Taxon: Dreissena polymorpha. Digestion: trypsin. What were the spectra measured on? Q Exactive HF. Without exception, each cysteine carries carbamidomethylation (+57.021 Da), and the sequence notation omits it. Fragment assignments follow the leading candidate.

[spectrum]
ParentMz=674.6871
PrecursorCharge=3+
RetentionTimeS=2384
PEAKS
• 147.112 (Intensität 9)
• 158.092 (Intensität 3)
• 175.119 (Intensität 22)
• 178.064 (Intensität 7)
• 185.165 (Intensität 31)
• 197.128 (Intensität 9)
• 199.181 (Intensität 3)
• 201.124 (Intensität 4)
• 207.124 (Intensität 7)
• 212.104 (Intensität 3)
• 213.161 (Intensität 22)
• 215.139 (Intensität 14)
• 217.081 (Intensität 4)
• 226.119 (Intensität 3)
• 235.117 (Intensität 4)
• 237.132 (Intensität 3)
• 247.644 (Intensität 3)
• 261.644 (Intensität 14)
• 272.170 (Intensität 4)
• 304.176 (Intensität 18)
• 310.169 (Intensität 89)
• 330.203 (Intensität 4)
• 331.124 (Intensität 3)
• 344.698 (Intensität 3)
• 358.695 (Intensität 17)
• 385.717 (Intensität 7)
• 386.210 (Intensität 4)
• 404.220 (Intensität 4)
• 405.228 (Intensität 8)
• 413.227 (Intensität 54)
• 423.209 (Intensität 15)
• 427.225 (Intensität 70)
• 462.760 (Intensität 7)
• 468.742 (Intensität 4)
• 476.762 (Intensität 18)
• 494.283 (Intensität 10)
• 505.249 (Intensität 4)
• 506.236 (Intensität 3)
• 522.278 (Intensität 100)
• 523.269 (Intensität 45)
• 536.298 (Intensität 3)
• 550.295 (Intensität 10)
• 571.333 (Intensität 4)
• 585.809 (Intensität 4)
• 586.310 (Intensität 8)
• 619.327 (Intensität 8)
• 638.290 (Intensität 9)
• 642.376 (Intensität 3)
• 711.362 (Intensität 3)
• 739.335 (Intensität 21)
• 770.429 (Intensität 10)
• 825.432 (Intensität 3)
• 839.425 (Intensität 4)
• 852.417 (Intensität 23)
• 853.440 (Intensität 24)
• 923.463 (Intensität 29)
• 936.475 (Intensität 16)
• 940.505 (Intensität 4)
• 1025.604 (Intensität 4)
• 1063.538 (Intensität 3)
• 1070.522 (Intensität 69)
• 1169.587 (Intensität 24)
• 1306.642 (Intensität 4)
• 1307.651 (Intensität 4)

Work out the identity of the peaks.
| m/z | ion |
|---|---|
| 175.119 | y1 +R |
| 523.269 | y4 +NAY |
| 638.290 | y5 +D |
| 739.335 | y6 +T |
| 852.417 | y7 +I |
| 923.463 | y8 +A |
| 1070.522 | y9 +F |
| 1169.587 | y10 +V |
| 1306.642 | y11 +H |
| 423.209 | b3 +RHE |
| 212.104 | b3++ |
| 522.278 | b4 +V |
| 261.644 | b4++ |
| 619.327 | b5 +P |
| 310.169 | b5++ |
| 358.695 | b6++ +P |
| 853.440 | b7 +H |
| 427.225 | b7++ |
| 476.762 | b8++ +V |
| 550.295 | b9++ +F |
| 585.809 | b10++ +A |
| 158.092 | y1-NH3 |
| 506.236 | y4-NH3 |
| 505.249 | b4-NH3 |
| 494.283 | a4 |
| 197.128 | int. VP |
| 207.124 | int. PH-CO |
| 215.139 | int. IT |
| 217.081 | int. TD |
| 235.117 | int. PH |
| 237.132 | int. HV |
| 331.124 | int. TDN |
| 1307.651 | y11 isotope |

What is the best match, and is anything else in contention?
RHEVPPHVFAITDNAYR (90%)

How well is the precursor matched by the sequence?
+8.1 ppm, based on a calculated m/z of 674.6817.

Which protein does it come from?
Myosin motor domain-containing protein (DPMN_026642, A0A9D4RDQ0), residues 32 to 48.

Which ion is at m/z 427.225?
That's b7++ at m/z 427.225, in other words the first 7 residues (RHEVPPH), charge 2+.

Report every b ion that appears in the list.
b3, b4, b5, b6, b7, b8, b9 and b10.